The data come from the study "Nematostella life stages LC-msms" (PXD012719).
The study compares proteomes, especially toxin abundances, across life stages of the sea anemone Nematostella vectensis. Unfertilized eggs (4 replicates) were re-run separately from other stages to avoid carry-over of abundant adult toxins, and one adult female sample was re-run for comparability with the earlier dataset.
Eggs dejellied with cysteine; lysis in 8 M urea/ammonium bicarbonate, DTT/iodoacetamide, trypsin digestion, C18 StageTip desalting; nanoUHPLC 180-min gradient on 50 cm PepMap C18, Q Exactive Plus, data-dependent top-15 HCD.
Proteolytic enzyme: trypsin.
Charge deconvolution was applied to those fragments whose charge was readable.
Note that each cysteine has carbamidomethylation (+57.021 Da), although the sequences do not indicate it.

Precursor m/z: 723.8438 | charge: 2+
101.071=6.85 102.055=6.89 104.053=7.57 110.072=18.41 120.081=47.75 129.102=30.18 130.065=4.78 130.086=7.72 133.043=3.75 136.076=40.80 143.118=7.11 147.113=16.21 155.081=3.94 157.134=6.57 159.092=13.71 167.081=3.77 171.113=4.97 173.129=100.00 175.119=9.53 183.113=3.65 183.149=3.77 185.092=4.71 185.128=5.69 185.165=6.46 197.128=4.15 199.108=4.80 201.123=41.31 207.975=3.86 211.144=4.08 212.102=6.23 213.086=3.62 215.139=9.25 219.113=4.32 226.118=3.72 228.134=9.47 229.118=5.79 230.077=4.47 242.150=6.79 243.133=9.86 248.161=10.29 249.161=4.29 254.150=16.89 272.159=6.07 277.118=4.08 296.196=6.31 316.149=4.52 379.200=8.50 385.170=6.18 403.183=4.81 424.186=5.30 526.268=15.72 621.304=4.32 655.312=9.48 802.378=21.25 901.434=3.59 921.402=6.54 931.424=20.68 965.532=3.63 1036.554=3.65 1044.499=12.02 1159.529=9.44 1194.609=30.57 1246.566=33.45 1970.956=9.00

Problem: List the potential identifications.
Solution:
* SLSDLEFEFMTK, probability 99%

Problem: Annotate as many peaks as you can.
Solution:
173.129	a2
120.081	imm(F)
201.123	b2
1246.566	y10
129.102	y1-H2O
802.378	y6
931.424	y7
147.113	y1
526.268	y4
1044.499	y8
248.161	y2
243.133	int LE
655.312	y5
1159.529	y9
215.139	int LE-CO
379.200	y3
130.086	y1-NH3
104.053	imm(M)
102.055	imm(E)
385.170	b4-H2O
229.118	int DL
424.186	int FEF
403.183	b4
316.149	int LSD
277.118	int EF
183.113	b2-H2O